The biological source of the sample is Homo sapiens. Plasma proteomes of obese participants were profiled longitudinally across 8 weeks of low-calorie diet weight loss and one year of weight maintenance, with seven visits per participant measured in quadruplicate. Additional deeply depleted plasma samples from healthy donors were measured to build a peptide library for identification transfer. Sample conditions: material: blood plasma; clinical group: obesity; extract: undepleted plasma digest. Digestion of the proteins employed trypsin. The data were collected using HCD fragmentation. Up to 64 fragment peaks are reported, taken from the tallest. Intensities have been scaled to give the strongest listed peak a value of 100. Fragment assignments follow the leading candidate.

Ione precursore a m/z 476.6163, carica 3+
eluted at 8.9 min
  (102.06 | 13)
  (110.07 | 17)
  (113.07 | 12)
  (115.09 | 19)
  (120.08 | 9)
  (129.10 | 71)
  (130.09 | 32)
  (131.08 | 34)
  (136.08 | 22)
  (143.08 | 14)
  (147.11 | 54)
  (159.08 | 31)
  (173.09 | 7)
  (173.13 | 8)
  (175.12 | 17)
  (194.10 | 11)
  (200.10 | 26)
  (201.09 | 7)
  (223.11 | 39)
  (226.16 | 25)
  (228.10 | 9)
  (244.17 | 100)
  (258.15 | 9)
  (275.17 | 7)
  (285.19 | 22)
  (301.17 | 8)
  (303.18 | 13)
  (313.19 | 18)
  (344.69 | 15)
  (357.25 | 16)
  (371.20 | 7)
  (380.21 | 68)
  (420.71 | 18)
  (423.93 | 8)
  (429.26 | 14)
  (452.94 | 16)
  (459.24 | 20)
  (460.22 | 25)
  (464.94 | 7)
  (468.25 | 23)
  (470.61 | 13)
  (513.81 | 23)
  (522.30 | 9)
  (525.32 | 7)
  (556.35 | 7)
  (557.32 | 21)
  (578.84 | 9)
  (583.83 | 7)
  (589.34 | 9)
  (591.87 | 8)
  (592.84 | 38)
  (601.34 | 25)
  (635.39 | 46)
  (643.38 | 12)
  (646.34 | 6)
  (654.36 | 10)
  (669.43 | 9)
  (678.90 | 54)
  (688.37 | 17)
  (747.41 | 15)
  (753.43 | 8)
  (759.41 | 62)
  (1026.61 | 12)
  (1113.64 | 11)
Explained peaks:
* 147.11 = y1 +K
* 129.10 = y1-H2O
* 130.09 = y1-NH3
* 470.61 = prec-H2O^3
* 102.06 = E immonium
Candidate peptides: {"KN(deam)AAIAVLEELKK": "45%", "TRTPVGSARTRPK selected as M+1": "15%"}